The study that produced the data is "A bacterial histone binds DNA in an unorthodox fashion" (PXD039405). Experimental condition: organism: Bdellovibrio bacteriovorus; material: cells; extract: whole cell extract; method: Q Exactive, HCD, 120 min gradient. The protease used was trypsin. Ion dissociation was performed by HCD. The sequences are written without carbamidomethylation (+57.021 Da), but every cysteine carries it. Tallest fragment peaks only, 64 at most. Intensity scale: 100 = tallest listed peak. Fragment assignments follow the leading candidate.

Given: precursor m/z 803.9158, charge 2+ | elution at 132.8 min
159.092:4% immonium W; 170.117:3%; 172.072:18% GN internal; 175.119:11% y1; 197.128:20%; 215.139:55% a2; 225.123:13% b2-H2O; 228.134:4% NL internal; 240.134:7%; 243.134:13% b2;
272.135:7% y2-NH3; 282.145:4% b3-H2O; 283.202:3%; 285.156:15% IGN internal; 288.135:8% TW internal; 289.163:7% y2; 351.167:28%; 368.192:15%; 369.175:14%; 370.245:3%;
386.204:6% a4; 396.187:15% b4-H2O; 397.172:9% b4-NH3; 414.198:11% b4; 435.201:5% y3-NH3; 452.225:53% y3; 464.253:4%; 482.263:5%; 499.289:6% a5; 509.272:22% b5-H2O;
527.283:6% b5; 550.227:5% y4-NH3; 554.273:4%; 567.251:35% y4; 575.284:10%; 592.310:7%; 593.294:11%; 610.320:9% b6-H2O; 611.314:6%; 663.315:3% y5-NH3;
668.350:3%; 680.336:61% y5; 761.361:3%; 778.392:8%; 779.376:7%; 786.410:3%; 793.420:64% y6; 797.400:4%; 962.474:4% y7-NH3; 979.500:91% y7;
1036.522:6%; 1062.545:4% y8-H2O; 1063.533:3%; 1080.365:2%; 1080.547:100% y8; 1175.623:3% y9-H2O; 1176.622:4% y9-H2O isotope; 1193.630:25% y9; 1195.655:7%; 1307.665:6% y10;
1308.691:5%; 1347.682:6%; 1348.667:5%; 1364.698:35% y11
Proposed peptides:
1. EIGNLTWILDYNR (secure)
PTMs: none
Elemental formula: C73H111N19O22
Calculated mass: 1605.8151 Da
Precursor mass error: +1.2 ppm
Explained intensity: 79%
Bonds covered: 11 of 12
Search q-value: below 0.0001
Source protein: Pyruvate dehydrogenase E1 component (B9G79_16325, A0A1Z3NC53)
Position in protein: 199-211
Taxon: Bdellovibrio bacteriovorus
Precursor neutral mass: 1605.817 Da